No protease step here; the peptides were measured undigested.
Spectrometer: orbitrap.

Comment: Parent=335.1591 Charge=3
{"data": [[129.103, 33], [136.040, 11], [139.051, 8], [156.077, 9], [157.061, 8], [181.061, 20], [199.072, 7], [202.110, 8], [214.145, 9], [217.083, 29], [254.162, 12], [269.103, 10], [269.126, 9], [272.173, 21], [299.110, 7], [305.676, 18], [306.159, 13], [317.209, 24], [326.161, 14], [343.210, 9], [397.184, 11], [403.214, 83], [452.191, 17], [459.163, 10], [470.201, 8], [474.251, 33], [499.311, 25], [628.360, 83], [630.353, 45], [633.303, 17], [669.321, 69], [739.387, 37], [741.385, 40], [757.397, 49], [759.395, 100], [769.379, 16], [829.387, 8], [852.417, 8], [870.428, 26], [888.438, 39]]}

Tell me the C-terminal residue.
The residue is methionine (M).

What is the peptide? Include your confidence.
1. DEERAPRM, probability 99%

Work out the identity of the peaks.
y2 306.159; y3 403.214; y3 2+ 202.110; y4 474.251; y5 630.353; y6 759.395; y7 888.438; y6-H2O 741.385; y7-H2O 870.428; a2 217.083; int. PR 254.162

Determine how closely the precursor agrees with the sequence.
Error in ppm: +0.2 (calculated m/z 335.1590).